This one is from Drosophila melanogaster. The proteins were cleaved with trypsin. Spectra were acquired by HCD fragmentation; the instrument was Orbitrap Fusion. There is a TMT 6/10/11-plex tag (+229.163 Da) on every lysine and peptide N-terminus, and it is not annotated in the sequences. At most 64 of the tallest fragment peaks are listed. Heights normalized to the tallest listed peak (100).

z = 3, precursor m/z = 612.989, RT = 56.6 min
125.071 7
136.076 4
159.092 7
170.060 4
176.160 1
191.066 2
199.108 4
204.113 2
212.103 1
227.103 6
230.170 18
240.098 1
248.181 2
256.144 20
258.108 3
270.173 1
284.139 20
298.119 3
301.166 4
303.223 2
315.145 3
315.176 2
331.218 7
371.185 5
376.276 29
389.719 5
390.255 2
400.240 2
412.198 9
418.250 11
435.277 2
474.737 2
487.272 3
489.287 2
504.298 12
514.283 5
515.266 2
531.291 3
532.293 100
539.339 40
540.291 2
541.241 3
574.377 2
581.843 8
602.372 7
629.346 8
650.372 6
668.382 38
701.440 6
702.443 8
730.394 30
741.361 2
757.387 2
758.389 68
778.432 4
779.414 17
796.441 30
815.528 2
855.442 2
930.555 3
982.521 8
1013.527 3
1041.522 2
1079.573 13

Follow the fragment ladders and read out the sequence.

Precursor record: m/z 612.989 | charge 3+ | neutral mass 1835.945 Da.

Start at 19.018 (water plus a proton) and follow the y series from the C-terminus:
y1 376.276: +357.258 = K(+229.16)
y2 539.339: +163.063 = Y
y3 668.382: +129.043 = E
y4 796.441: +128.059 = Q
y5 982.521: +186.080 = W
y6 1079.573: +97.052 = P
The whole peptide (MH+) lies 757.38 above the last y ion, matching unidentified residues

For the b series, read from the N-terminus and start from a proton (1.007):
b1 331.218: +330.211 = T with the terminal +229.16
b2 418.250: +87.032 = S
b3 532.293: +114.043 = N
b4 629.346: +97.053 = P
b5 758.389: +129.043 = E
b6 855.442: +97.053 = P
b7 1041.522: +186.080 = W

Match: TSNPEPWQEYK, calculated mass 1835.946 Da.

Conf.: firm, 99%
Marked peaks: 376.276 is y(1); 539.339 is y(2); 270.173 is y(2)²⁺; 668.382 is y(3); 796.441 is y(4); 982.521 is y(5); 1079.573 is y(6); 540.291 is y(6)²⁺; 331.218 is b(1); 418.250 is b(2); 532.293 is b(3); 629.346 is b(4); 758.389 is b(5); 855.442 is b(6); 1041.522 is b(7); 650.372 is y(3)-H2O; 778.432 is y(4)-H2O; 779.414 is y(4)-NH3; 389.719 is y(4)-H2O²⁺; 400.240 is b(2)-H2O; 514.283 is b(3)-H2O; 515.266 is b(3)-NH3; 741.361 is b(5)-NH3; 303.223 is a(1); 390.255 is a(2); 504.298 is a(3); 730.394 is a(5); 1013.527 is a(7); 199.108 is int(PE-CO); 212.103 is int(NP); 227.103 is int(PE); 240.098 is int(QE-H2O); 256.144 is int(PW-CO); 258.108 is int(QE); 284.139 is int(PW); 315.145 is int(WQ); 412.198 is int(PWQ); 541.241 is int(EPWQ); 136.076 is imm Y; 159.092 is imm W; 230.170 is intact tag